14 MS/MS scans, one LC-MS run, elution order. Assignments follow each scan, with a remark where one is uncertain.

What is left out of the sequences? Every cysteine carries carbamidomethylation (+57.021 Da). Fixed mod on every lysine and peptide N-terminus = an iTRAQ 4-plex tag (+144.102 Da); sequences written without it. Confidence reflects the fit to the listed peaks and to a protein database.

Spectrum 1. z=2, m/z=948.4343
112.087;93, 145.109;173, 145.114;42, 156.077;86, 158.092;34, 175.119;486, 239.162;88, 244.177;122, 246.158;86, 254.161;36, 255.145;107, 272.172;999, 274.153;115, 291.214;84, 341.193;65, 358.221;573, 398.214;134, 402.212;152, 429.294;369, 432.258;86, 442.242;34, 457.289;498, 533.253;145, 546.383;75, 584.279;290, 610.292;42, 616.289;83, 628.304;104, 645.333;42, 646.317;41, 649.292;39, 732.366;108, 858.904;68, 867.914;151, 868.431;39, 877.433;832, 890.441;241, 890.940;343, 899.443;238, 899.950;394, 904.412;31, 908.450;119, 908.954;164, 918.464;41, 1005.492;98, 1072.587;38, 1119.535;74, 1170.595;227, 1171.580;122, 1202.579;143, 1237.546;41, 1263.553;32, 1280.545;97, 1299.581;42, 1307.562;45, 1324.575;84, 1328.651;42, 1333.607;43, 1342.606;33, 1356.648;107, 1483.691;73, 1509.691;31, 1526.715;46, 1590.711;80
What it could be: {"VNVPEESRNGETS[+79.9663]PR via the M+1 peak": "35%", "VNVPEES[+79.9663]RN[+0.9840]GETSPR": "30%"}
Neutral mass: 1894.854 Da (M+1 peak)
Fragment assignments for the first candidate: 112.087 is immonium R-NH3, 145.109 is whole tag, 158.092 is y1-NH3, 175.119 is y1, 244.177 is b1, 254.161 is y2-H2O, 255.145 is y2-NH3, 272.172 is y2, 341.193 is b2-NH3, 358.221 is b2, 429.294 is a3, 442.242 is y4-H3PO4, 457.289 is b3, 628.304 is y6-H3PO4

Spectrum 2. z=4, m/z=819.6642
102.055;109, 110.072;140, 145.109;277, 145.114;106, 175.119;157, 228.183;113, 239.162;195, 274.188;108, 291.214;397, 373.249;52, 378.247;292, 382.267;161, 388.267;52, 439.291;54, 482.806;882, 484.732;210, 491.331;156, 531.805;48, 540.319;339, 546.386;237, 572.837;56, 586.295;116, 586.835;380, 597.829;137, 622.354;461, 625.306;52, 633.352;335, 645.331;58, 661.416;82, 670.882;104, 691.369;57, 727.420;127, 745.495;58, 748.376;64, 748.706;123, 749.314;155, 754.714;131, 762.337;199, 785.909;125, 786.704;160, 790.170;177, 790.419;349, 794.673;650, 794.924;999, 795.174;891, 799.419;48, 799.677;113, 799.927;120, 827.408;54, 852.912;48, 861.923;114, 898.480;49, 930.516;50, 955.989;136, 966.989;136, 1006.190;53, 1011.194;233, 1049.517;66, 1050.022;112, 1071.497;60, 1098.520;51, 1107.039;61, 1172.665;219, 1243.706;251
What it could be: {"KTARPNSEAPLS[+79.9663]GSEDADDSNKLSK via the M+2 peak": "65%", "KTARPNSEAPLSGS[+79.9663]EDADDSNKLSK via the M+2 peak": "30%"}
The doubt is over which residue is modified.
Neutral mass: 3274.628 Da (M+2 peak)
Fragment assignments for the first candidate: 102.055 is immonium E, 145.109 is whole tag, 274.188 is y1-NH3, 291.214 is y1, 373.249 is b4^2+, 378.247 is y2, 382.267 is y4^2+, 439.291 is y5^2+, 482.806 is y6^2+, 491.331 is y3, 531.805 is y7-NH3^2+, 540.319 is y7^2+, 586.835 is b8^2+, 597.829 is y8^2+, 622.354 is b9^2+, 633.352 is y9^2+, 670.882 is b10^2+, 727.420 is b11^2+, 745.495 is b4, 794.673 is parent-H3PO4^4+, 794.924 is parent-H3PO4^4+ M+1, 795.174 is parent-H3PO4^4+ M+2, 827.408 is y13^2+, 861.923 is y14-H3PO4^2+, 898.480 is b15-H3PO4^2+, 955.989 is b16-H3PO4^2+, 966.989 is y16-H3PO4^2+, 1172.665 is b8, 1243.706 is b9

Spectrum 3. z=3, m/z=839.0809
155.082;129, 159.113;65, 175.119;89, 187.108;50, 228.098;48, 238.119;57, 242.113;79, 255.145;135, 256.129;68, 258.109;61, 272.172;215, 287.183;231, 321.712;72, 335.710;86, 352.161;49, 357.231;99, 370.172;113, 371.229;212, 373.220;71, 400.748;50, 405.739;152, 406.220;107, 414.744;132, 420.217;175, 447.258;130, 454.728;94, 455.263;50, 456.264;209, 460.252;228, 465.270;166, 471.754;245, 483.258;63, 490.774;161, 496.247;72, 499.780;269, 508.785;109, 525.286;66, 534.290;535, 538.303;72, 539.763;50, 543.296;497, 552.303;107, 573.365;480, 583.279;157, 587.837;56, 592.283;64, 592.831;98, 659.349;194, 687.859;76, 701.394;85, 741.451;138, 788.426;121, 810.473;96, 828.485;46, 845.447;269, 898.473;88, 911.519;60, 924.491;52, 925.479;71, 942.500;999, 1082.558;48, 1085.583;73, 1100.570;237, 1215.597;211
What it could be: {"SKS[+79.9663]PASTSSVNGTPGSQLSTPR via the M+1 peak": "85%", "S[+79.9663]KSPASTSSVNGTPGSQLSTPR via the M+1 peak": "10%"}
The doubt is over which residue is modified.
Mods: phosphorylation on S3 | Bonds covered: 10 of 21 | Neutral mass: 2514.221 Da (M+1 peak)
Fragment assignments for the first candidate: 155.082 is internal PG, 159.113 is internal SV-CO, 175.119 is y1, 187.108 is internal SV, 238.119 is internal PAS-H2O, 242.113 is internal PGS, 255.145 is y2-NH3, 256.129 is internal PAS, 272.172 is y2, 287.183 is b3-H3PO4^2+, 335.710 is b4-H3PO4^2+, 370.172 is internal NGTP, 371.229 is b5-H3PO4^2+, 373.220 is y3, 414.744 is b6-H3PO4^2+, 420.217 is b5^2+, 454.728 is b6-H2O^2+, 460.252 is y4, 465.270 is b7-H3PO4^2+, 471.754 is y9^2+, 483.258 is internal PGSQL, 508.785 is b8-H3PO4^2+, 552.303 is b9-H3PO4^2+, 573.365 is b3-H3PO4, 592.283 is b9-H2O^2+, 701.394 is y6, 741.451 is b5-H3PO4, 788.426 is y7, 828.485 is b6-H3PO4, 845.447 is y8, 924.491 is y9-H2O, 925.479 is y9-NH3, 942.500 is y9, 1082.558 is y11-H2O, 1100.570 is y11

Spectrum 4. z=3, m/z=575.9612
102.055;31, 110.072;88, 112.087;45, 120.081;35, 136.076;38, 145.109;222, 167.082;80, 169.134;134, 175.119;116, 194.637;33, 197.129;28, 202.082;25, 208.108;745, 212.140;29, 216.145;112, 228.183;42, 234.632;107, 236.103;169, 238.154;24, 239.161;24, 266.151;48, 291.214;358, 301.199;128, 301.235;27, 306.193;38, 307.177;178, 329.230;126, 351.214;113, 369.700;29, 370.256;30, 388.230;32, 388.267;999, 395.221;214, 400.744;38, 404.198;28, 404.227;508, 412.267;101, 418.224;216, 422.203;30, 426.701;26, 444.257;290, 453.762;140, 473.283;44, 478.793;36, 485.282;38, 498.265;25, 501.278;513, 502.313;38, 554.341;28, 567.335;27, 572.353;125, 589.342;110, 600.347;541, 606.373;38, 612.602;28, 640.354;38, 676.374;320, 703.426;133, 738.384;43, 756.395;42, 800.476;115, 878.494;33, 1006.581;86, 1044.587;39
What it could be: {"ALN[+0.9840]GVS[+79.9663]SPVSSNPK": "80%"}
Neutral mass: 1724.862 Da
Fragment assignments: 145.109 is whole tag, 169.134 is internal PV-CO, 194.637 is y2^2+, 197.129 is internal PV, 202.082 is internal SN, 216.145 is b1, 291.214 is y1, 301.235 is a2, 329.230 is b2, 370.256 is y2-H2O, 388.267 is y2, 444.257 is b3, 473.283 is a4, 485.282 is y3-NH3, 501.278 is b4, 502.313 is y3, 572.353 is a5, 589.342 is y4, 600.347 is b5, 676.374 is y5, 756.395 is b7-H3PO4

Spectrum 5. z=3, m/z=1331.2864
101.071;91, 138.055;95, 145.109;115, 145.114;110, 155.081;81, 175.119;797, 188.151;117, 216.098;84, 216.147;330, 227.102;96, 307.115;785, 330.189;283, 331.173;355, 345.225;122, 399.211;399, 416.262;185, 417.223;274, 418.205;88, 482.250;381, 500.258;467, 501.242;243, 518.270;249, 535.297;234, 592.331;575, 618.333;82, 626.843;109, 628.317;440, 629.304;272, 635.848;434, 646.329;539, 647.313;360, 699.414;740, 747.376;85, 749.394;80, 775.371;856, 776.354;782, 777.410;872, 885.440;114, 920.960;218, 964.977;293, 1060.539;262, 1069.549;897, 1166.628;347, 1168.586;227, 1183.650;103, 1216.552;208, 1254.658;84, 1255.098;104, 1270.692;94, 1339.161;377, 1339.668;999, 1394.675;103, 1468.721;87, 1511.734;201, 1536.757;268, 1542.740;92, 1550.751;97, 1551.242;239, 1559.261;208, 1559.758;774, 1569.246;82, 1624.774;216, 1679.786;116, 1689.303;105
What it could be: {"ANSTQEPSQQPASSGAS[+79.9663]PLSASEGPESPGSSRPSVAGLR via the M+2 peak": "60%", "ANSTQEPSQQPAS[+79.9663]SGASPLSASEGPESPGSSRPSVAGLR via the M+2 peak": "10%", "ANSTQEPSQQPASS[+79.9663]GASPLSASEGPESPGSSRPSVAGLR via the M+2 peak": "10%", "ANSTQEPS[+79.9663]QQPASSGASPLSASEGPESPGSSRPSVAGLR via the M+2 peak": "10%"}
The doubt is over which residue is modified.
Neutral mass: 3990.837 Da (M+2 peak)
Fragment assignments for the first candidate: 101.071 is immonium Q, 145.109 is whole tag, 155.081 is internal GP, 175.119 is y1, 188.151 is a1, 216.098 is internal SQ, 216.147 is b1, 227.102 is internal EP, 330.189 is b2, 331.173 is internal SSR, 345.225 is y3, 399.211 is b3-H2O, 416.262 is y4, 417.223 is b3, 500.258 is b4-H2O, 501.242 is b4-NH3, 518.270 is b4, 535.297 is y11-NH3^2+, 592.331 is y12^2+, 618.333 is a5, 626.843 is y13-H2O^2+, 628.317 is b5-H2O, 629.304 is b5-NH3, 635.848 is y13^2+, 646.329 is b5, 699.414 is y7, 747.376 is a6, 775.371 is b6, 777.410 is y16^2+, 885.440 is y18^2+, 920.960 is y19^2+, 1060.539 is y22-H2O^2+, 1069.549 is y22^2+, 1166.628 is y12-NH3, 1183.650 is y12, 1270.692 is y13, 1339.161 is y29-H3PO4^2+, 1339.668 is y29-H3PO4^2+ M+1, 1559.261 is y33-H3PO4^2+, 1559.758 is y33-H3PO4^2+ M+1

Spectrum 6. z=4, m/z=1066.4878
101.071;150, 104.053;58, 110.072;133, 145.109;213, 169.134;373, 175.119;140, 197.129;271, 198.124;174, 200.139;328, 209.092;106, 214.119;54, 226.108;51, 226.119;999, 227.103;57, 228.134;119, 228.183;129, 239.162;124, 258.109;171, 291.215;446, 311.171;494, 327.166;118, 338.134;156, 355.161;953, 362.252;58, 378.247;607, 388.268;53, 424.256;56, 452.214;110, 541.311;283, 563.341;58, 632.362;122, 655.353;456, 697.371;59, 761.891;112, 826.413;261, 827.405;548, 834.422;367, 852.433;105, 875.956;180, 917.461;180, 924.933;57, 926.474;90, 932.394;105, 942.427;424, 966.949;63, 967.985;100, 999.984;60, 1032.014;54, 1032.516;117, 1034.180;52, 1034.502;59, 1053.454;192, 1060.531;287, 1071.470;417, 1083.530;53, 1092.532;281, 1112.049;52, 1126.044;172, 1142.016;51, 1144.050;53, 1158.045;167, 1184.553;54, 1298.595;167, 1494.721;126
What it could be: {"RYVS[+79.9663]SDGTEKEEVTM[+15.9949]QGMPQEPVNIEDGDNYSK via the M+2 peak": "40%", "RYVSSDGT[+79.9663]EKEEVTM[+15.9949]QGMPQEPVNIEDGDNYSK via the M+2 peak": "35%", "RYVSS[+79.9663]DGTEKEEVTM[+15.9949]QGMPQEPVNIEDGDNYSK via the M+2 peak": "15%", "RYVSSDGT[+79.9663]EKEEVTM[+15.9949]QGMPQ[+0.9840]EPVNIEDGDNYSK via the M+1 peak": "10%"}
Neutral mass: 4261.922 Da (M+2 peak)
Fragment assignments for the first candidate: 101.071 is immonium Q, 104.053 is immonium M, 145.109 is whole tag, 169.134 is internal PV-CO, 197.129 is internal PV, 198.124 is internal PQ-CO, 200.139 is internal NI-CO, 209.092 is internal EP-H2O, 214.119 is internal VN, 226.119 is internal PQ, 227.103 is internal EP, 228.134 is internal NI, 258.109 is internal QE, 291.215 is y1, 311.171 is internal PVN, 355.161 is internal PQE, 378.247 is y2, 424.256 is internal PVNI, 452.214 is internal PQEP, 541.311 is y3, 563.341 is b3, 632.362 is b4-H3PO4, 655.353 is y4, 697.371 is b10-H3PO4^2+, 761.891 is b11-H3PO4^2+, 826.413 is b12-H3PO4^2+, 827.405 is y6, 834.422 is b6-H3PO4, 924.933 is b13^2+, 926.474 is b14-H3PO4^2+, 932.394 is b6, 942.427 is y7, 966.949 is b14-NH3^2+, 999.984 is b15-H3PO4^2+, 1053.454 is y8-H2O, 1071.470 is y8, 1092.532 is b17-H3PO4^2+, 1158.045 is b18-H3PO4^2+, 1184.553 is y9, 1298.595 is y10, 1494.721 is y12

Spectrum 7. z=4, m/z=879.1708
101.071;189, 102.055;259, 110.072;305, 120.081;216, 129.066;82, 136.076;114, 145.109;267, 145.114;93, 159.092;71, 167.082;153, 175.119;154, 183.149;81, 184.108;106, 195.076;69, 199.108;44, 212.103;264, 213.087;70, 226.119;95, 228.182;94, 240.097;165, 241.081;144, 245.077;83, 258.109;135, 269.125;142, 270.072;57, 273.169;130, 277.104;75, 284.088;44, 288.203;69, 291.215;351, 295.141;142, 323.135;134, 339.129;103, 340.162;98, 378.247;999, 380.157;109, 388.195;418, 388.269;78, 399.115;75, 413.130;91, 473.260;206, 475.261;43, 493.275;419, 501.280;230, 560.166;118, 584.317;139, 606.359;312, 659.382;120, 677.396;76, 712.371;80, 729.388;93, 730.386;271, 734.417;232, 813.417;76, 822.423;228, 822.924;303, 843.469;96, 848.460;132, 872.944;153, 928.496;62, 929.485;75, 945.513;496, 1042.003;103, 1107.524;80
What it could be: {"QDITQLEESIRADTPS[+79.9663]GDEQEPNGALDSK via the M+2 peak": "70%", "QDITQLEESIRADT[+79.9663]PSGDEQEPNGALDSK via the M+2 peak": "25%"}
The doubt is over which residue is modified.
Neutral mass: 3512.654 Da (M+2 peak)
Fragment assignments for the first candidate: 101.071 is immonium Q, 102.055 is immonium E, 129.066 is internal GA, 145.109 is whole tag, 184.108 is internal PN-CO, 199.108 is internal TP, 212.103 is internal PN, 240.097 is internal EQ-H2O, 245.077 is internal DE, 258.109 is internal EQ, 269.125 is internal PNG, 273.169 is b1, 291.215 is y1, 340.162 is internal PNGA, 378.247 is y2, 388.195 is b2, 473.260 is y8^2+, 475.261 is y3-H2O, 493.275 is y3, 501.280 is b3, 584.317 is b4-H2O, 606.359 is y4, 659.382 is y5-H2O, 677.396 is y5, 712.371 is b5-H2O, 729.388 is b11^2+, 730.386 is b5, 734.417 is y6, 813.417 is b13-H2O^2+, 822.423 is b13^2+, 822.924 is b13^2+ M+1, 843.469 is b6, 848.460 is y7, 872.944 is b14^2+, 945.513 is y8, 1042.003 is b18-H3PO4^2+

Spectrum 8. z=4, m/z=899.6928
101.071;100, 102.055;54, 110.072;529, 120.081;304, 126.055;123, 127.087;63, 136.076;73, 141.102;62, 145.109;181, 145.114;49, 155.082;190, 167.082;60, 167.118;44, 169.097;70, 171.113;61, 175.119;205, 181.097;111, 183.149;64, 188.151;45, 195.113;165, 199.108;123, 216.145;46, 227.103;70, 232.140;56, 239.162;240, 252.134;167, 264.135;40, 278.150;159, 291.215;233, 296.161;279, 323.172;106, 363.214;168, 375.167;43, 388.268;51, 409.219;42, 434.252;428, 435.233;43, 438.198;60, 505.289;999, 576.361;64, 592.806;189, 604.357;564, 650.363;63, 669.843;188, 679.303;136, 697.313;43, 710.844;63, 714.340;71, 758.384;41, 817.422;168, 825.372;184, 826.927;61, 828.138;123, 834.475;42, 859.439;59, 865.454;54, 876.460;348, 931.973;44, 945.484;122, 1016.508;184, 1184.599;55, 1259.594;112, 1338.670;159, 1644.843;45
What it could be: {"AFAAVPTVHPPENSATQPPTPGPAAS[+79.9663]PEQLSFR via the M+2 peak": "90%"}
Mods: phosphorylation on S26 | Bonds covered: 11 of 32 | Neutral mass: 3594.742 Da (M+2 peak)
Fragment assignments: 101.071 is immonium Q, 102.055 is immonium E, 110.072 is immonium H, 120.081 is immonium F, 127.087 is internal PG-CO, 141.102 is internal PA-CO, 145.109 is whole tag, 155.082 is internal PG, 167.118 is internal PP-CO, 169.097 is internal PA, 171.113 is internal AV, 175.119 is y1, 181.097 is internal PT-H2O, 188.151 is a1, 195.113 is internal PP, 199.108 is internal PT, 216.145 is b1, 227.103 is internal PE, 252.134 is internal PGP, 278.150 is internal PPT-H2O, 296.161 is internal PPT, 323.172 is internal QPP, 363.214 is b2, 409.219 is y3, 434.252 is b3, 435.233 is internal PTVH, 438.198 is internal PPEN, 505.289 is b4, 576.361 is a5, 592.806 is y11-H3PO4^2+, 604.357 is b5, 650.363 is y5, 669.843 is y13-H3PO4^2+, 817.422 is b15^2+, 876.460 is y7, 931.973 is b17^2+, 945.484 is y8-H3PO4, 1016.508 is y9-H3PO4, 1184.599 is y11-H3PO4, 1338.670 is y13-H3PO4

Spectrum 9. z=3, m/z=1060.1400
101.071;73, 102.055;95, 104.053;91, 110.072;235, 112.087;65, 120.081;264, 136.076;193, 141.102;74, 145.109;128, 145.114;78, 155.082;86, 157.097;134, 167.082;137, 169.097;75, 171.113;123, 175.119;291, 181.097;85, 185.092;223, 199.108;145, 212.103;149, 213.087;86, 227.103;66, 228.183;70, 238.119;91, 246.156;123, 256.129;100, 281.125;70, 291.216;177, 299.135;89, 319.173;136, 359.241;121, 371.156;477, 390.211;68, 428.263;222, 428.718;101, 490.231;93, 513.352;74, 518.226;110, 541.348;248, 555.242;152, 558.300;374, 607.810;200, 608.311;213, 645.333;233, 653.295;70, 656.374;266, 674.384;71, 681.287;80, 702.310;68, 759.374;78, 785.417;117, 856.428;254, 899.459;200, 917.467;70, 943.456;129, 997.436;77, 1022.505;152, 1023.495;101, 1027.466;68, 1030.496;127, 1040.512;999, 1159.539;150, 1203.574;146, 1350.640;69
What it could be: {"TIS[+79.9663]IDENM[+15.9949]EPSPTGDFYPSPNSPAAGSR via the M+1 peak": "98%"}
Mods: phosphorylation on S3 and oxidation on M8 | Bonds covered: 14 of 27 | Neutral mass: 3177.398 Da (M+1 peak)
Fragment assignments: 102.055 is immonium E, 104.053 is immonium M, 112.087 is immonium R-NH3, 120.081 is immonium F, 136.076 is immonium Y, 141.102 is internal PA-CO, 145.109 is whole tag, 157.097 is internal PS-CO, 167.082 is internal PS-H2O, 169.097 is internal PA, 171.113 is internal PT-CO, 175.119 is y1, 181.097 is internal PT-H2O, 185.092 is internal PS, 199.108 is internal PT, 212.103 is internal PN, 227.103 is internal EP, 238.119 is internal PTG-H2O, 246.156 is b1, 256.129 is internal PTG, 281.125 is internal SPN-H2O, 299.135 is internal SPN, 319.173 is y3, 359.241 is b2, 371.156 is internal PTGD, 390.211 is y4, 428.263 is b3-H3PO4, 428.718 is y9^2+, 518.226 is internal PTGDF, 541.348 is b4-H3PO4, 555.242 is internal PSPTGD, 558.300 is y6, 645.333 is y7, 656.374 is b5-H3PO4, 681.287 is internal PTGDFY, 759.374 is y8, 785.417 is b6-H3PO4, 856.428 is y9, 899.459 is b7-H3PO4, 943.456 is y10, 997.436 is b7, 1022.505 is y11-H2O, 1023.495 is y11-NH3, 1040.512 is y11, 1203.574 is y12, 1350.640 is y13

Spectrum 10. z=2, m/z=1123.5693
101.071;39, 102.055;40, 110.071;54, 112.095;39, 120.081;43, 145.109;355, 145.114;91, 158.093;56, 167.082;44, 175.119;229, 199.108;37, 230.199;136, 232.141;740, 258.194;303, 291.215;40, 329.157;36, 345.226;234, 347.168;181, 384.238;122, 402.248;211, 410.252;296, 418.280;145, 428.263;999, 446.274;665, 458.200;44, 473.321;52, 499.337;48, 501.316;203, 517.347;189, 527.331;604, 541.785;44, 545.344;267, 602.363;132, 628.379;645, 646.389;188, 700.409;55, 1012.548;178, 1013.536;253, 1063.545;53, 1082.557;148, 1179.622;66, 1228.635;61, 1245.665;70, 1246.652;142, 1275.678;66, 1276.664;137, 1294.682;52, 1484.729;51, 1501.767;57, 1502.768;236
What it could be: {"LSTVTPEPPS[+79.9663]PSQLLQN[+0.9840]GR": "90%"}
Mods: phosphorylation on S10 and deamidation on N17 | Error: +5.7 ppm | Bonds covered: 9 of 18 | Neutral mass: 2245.124 Da
Fragment assignments: 101.071 is immonium Q, 102.055 is immonium E, 145.109 is whole tag, 158.093 is y1-NH3, 175.119 is y1, 199.108 is internal TP, 230.199 is a1, 232.141 is y2, 258.194 is b1, 329.157 is y3-H2O, 345.226 is b2, 347.168 is y3, 418.280 is a3, 428.263 is b3-H2O, 446.274 is b3, 458.200 is y4-NH3, 517.347 is a4, 527.331 is b4-H2O, 541.785 is y10-H3PO4^2+, 545.344 is b4, 628.379 is b5-H2O, 646.389 is b5, 1013.536 is y9, 1082.557 is y10-H3PO4, 1179.622 is y11-H3PO4, 1276.664 is y12-H3PO4, 1502.768 is y14-H3PO4

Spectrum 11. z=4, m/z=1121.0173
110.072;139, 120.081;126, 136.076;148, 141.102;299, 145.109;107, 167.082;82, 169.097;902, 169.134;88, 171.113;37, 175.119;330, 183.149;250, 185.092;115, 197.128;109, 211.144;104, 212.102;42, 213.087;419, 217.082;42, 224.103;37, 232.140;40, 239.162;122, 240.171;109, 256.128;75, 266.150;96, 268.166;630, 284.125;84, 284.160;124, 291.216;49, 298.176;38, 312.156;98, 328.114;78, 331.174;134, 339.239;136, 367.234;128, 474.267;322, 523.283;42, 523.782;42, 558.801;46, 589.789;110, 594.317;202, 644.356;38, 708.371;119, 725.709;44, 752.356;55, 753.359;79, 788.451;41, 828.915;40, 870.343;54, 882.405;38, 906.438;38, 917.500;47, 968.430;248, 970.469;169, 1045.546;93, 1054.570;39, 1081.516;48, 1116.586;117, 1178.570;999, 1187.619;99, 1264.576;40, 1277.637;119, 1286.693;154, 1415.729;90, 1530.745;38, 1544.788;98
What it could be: {"ADGKQEQAAVEDS[+79.9663]GPGEINEDDPDVPAVVPLSEYDAVER via the M+2 peak": "60%", "ADGKQEQAAVEDS[+79.9663]GPGEIN[+0.9840]EDDPDVPAVVPLSEYDAVER via the M+1 peak": "40%"}
Either deamidation, or the instrument picked a heavier isotope.
Neutral mass: 4480.040 Da (M+2 peak)
Fragment assignments for the first candidate: 136.076 is immonium Y, 141.102 is internal PA-CO, 145.109 is whole tag, 169.097 is internal PA, 169.134 is internal VP-CO, 171.113 is internal AV, 175.119 is y1, 183.149 is internal PL-CO, 185.092 is internal DP-CO, 197.128 is internal VP, 211.144 is internal PL, 212.102 is internal GPG, 213.087 is internal DP, 217.082 is internal SE, 268.166 is internal VPA, 284.125 is internal PGE, 298.176 is internal PLS, 312.156 is internal PDV, 328.114 is internal DDP, 331.174 is b2, 367.234 is internal VPAV, 474.267 is y4, 523.283 is b7^2+, 523.782 is b7^2+ M+1, 558.801 is b8^2+, 589.789 is y10^2+, 594.317 is b9^2+, 708.371 is b11^2+, 752.356 is y6, 753.359 is y6 M+1, 788.451 is b5, 828.915 is b14-H3PO4^2+, 917.500 is b6, 968.430 is y8, 970.469 is b17-H3PO4^2+, 1045.546 is b7, 1081.516 is y9, 1116.586 is b8, 1178.570 is y10, 1187.619 is b9, 1277.637 is y11, 1286.693 is b10, 1415.729 is b11, 1530.745 is b12, 1544.788 is y14

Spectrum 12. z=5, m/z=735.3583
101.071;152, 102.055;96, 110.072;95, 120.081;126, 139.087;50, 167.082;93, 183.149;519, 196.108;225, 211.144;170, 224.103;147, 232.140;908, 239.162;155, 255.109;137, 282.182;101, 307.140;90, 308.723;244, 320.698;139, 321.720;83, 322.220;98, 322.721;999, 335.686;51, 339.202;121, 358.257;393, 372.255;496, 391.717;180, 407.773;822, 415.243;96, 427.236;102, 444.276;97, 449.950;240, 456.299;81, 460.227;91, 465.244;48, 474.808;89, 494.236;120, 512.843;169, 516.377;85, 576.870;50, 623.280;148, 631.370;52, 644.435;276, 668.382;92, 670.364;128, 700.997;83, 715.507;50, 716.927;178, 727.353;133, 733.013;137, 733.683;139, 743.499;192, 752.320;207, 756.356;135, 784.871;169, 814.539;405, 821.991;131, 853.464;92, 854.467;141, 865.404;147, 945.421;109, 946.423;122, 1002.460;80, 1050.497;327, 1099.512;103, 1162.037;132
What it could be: {"KVQVAPLQGS[+79.9663]PPLS[+79.9663]HDDRGFEVIEEFDGR via the M+2 peak": "98%"}
Mods: phosphorylation on S10 and phosphorylation on S14 | Bonds covered: 14 of 28 | Neutral mass: 3671.755 Da (M+2 peak)
Fragment assignments: 101.071 is immonium Q, 102.055 is immonium E, 110.072 is immonium H, 120.081 is immonium F, 183.149 is internal PL-CO, 211.144 is internal PL, 232.140 is y2, 282.182 is internal APL, 322.721 is b3^2+, 339.202 is internal PLQ, 372.255 is b4^2+, 407.773 is b5^2+, 456.299 is b6^2+, 494.236 is y4, 512.843 is b7^2+, 516.377 is b2, 576.870 is b8^2+, 623.280 is y5, 644.435 is b3, 715.507 is a4, 727.353 is y12^2+, 743.499 is b4, 752.320 is y6, 784.871 is y13^2+, 814.539 is b5, 865.404 is y7, 945.421 is y16-H3PO4^2+, 1050.497 is y18-H3PO4^2+

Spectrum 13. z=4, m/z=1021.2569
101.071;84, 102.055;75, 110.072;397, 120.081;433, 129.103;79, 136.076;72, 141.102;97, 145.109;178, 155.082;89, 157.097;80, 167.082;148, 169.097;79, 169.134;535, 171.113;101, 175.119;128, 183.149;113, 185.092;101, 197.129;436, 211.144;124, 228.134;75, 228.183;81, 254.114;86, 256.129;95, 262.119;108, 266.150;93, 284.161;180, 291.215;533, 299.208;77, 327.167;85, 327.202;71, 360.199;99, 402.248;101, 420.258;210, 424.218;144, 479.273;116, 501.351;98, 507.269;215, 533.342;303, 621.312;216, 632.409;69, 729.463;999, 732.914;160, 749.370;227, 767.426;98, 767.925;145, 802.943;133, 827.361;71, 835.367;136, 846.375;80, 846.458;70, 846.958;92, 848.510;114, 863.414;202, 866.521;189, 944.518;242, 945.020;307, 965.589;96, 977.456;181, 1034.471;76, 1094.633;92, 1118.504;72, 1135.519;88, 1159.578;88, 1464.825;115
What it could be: {"GTGFNQNNGTGSENFGLGVVPVSAS[+79.9663]PSSVEVHPVLEK via the M+2 peak": "98%"}
Mods: phosphorylation on S25 | Bonds covered: 17 of 36 | Neutral mass: 4080.998 Da (M+2 peak)
Fragment assignments: 101.071 is immonium Q, 102.055 is immonium E, 110.072 is immonium H, 120.081 is immonium F, 129.103 is internal GV-CO, 145.109 is whole tag, 157.097 is internal GV, 167.082 is internal PS-H2O, 169.134 is internal VP-CO, 171.113 is internal GL, 185.092 is internal PS, 197.129 is internal VP, 228.134 is internal GLG, 262.119 is internal FN, 266.150 is internal PVS-H2O, 284.161 is internal PVS, 291.215 is y1, 327.202 is internal GLGV, 360.199 is b3, 402.248 is y2-H2O, 420.258 is y2, 479.273 is a4, 507.269 is b4, 533.342 is y3, 621.312 is b5, 632.409 is y4, 729.463 is y5, 732.914 is y12^2+, 749.370 is b6, 767.426 is y13-H3PO4^2+, 767.925 is y13-H3PO4^2+ M+1, 802.943 is y14-H3PO4^2+, 846.458 is y15-H3PO4^2+, 846.958 is y15-H3PO4^2+ M+1, 848.510 is y6-H2O, 863.414 is b7, 866.521 is y6, 944.518 is y17-H3PO4^2+, 945.020 is y17-H3PO4^2+ M+1, 965.589 is y7, 977.456 is b8, 1034.471 is b9, 1094.633 is y8, 1118.504 is b10-NH3, 1135.519 is b10, 1464.825 is y12

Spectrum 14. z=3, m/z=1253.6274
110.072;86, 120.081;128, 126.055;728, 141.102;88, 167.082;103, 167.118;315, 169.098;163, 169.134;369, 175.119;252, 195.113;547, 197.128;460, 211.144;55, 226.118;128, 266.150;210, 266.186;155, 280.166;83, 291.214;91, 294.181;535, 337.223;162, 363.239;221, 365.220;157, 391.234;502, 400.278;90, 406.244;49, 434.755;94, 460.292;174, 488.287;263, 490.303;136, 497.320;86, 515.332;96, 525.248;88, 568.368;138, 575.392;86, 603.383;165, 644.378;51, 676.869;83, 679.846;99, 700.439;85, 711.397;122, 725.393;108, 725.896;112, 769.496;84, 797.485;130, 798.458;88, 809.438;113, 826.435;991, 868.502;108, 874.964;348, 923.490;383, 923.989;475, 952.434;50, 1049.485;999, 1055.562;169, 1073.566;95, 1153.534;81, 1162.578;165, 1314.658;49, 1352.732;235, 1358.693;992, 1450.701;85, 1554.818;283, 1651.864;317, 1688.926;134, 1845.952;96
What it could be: {"VRVS[+79.9663]TETSSPLS[+79.9663]PPAVPPPPVPVLPGTSSSQTER via the M+1 peak": "30%", "VRVSTETSS[+79.9663]PLS[+79.9663]PPAVPPPPVPVLPGTSSSQTER via the M+1 peak": "25%", "VRVST[+79.9663]ETSSPLS[+79.9663]PPAVPPPPVPVLPGTSSSQTER via the M+1 peak": "10%", "VRVSTET[+79.9663]SSPLS[+79.9663]PPAVPPPPVPVLPGTSSSQTER via the M+1 peak": "5%"}
The doubt is over which residue is modified.
Neutral mass: 3757.860 Da (M+1 peak)
Fragment assignments for the first candidate: 175.119 is y1, 266.150 is internal PPA, 294.181 is internal VPP, 365.220 is internal PPAV, 391.234 is internal VPPP, 400.278 is b2, 488.287 is internal PPPPV, 490.303 is internal PPVPV, 525.248 is y10^2+, 568.368 is b4-H3PO4, 603.383 is internal PPVPVL, 679.846 is y13^2+, 798.458 is b6-H3PO4, 826.435 is y16^2+, 874.964 is y17^2+, 923.490 is y18^2+, 923.989 is y18^2+ M+1, 952.434 is y9, 1049.485 is y10, 1073.566 is b9-H3PO4, 1153.534 is b9-H2O, 1162.578 is y11, 1358.693 is y13, 1450.701 is b12-H3PO4, 1554.818 is y15, 1651.864 is y16

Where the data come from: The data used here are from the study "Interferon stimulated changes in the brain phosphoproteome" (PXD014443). Derived from Mus musculus. The sample: material: primary astrocytes; extract: singly phosphorylated peptides; fraction: 2. Digestion protease: trypsin. The measurements were made on Q Exactive.